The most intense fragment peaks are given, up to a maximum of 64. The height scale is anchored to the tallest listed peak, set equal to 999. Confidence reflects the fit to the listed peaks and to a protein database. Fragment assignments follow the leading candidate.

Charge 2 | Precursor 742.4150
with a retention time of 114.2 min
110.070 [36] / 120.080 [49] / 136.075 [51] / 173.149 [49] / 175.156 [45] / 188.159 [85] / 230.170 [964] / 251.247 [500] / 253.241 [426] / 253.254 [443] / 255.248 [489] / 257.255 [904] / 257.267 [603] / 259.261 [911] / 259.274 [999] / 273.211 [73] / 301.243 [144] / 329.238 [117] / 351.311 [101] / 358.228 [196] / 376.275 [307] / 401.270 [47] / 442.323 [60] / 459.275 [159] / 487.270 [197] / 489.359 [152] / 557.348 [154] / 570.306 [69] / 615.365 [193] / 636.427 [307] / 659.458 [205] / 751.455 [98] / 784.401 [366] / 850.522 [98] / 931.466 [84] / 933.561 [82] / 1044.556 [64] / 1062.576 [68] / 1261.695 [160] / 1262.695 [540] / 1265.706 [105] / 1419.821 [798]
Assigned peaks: [(376.28, "y(1)"), (489.36, "y(2)"), (636.43, "y(3)"), (751.46, "y(4)"), (850.52, "y(5)"), (358.23, "b(1)"), (487.27, "b(2)"), (933.56, "y(6)-CH4SO"), (570.31, "b(3)-CH4SO"), (784.40, "b(5)-CH4SO"), (931.47, "b(6)-CH4SO"), (1044.56, "b(7)-CH4SO"), (459.28, "a(2)"), (120.08, "imm. F"), (230.17, "cleaved tag")]
Peptide matches:
- [+229.1629]-QEM[+15.9949]VDFLK[+229.1629] (0.90)
PTMs: a TMT 6/10/11-plex tag on the N-terminus, oxidation on M3 and a TMT 6/10/11-plex tag on K8 | Chemical formula: C61[13C]8H112N12[15N]2O19S | Mass error: -0.2 ppm | Share of listed intensity explained: 28% | Backbone bonds with an ion: 7 of 7 | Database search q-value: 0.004 | Protein's organism: Mytilus galloprovincialis | Observed mass: 1482.815 Da | Order not fixed by the main ion series: none

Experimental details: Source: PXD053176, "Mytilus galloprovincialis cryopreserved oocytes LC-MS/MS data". Taxonomy: Mytilus galloprovincialis. Sample details: material: oocytes; multiplexed conditions: seawater control, DMSO 1.5 M, ethylene glycol 1.5 M, each cryoprotectant with flash freezing or monitored slow freezing; fraction: 5. The proteins were cleaved with trypsin. These spectra were measured on LTQ Orbitrap Elite.